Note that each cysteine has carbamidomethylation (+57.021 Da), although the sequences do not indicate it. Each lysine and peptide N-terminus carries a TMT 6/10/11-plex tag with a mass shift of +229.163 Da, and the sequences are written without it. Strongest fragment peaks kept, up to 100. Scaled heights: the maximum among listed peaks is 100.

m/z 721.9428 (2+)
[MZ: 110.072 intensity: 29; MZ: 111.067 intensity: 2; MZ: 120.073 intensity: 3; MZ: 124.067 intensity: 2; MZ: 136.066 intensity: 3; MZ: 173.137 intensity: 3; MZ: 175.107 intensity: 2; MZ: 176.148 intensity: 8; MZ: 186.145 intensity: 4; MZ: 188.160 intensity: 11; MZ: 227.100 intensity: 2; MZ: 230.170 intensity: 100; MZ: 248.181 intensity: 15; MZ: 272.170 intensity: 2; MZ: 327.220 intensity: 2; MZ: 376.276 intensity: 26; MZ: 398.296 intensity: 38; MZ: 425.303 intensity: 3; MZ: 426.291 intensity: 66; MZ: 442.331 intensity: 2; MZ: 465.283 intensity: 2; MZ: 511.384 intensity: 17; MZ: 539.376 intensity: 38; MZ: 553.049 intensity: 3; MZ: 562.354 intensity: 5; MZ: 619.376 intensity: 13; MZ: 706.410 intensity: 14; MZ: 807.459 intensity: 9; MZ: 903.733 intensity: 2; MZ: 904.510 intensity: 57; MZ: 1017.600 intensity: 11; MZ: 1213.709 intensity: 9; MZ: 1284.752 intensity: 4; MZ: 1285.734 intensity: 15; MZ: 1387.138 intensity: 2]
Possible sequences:
1. PVLPTSGWK (prob. 99%)
Modifications: only the fixed ones | Elemental formula: C63[13C]8H113N13[15N]2O16 | Error: +0.8 ppm | Protein match: Myotubularin-related protein 12 (MTMR12, Q9C0I1) | Residues: 718-726 | Species: Homo sapiens | Neutral mass: 1441.871 Da
Peaks accounted for:
- 376.28: y1 +K
- 562.35: y2 +W
- 619.38: y3 +G
- 706.41: y4 +S
- 807.46: y5 +T
- 904.51: y6 +P
- 1017.60: y7 +L
- 327.22: b1 +P
- 426.29: b2 +V
- 539.38: b3 +L
- 398.30: a2
- 511.38: a3
- 230.17: intact tag

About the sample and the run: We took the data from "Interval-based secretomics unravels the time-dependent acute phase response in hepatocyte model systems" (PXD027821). This sample is of Homo sapiens origin. Recorded for this sample: material: secretome (cell culture supernatant). Cleavage enzyme: trypsin. Instrument: Q Exactive.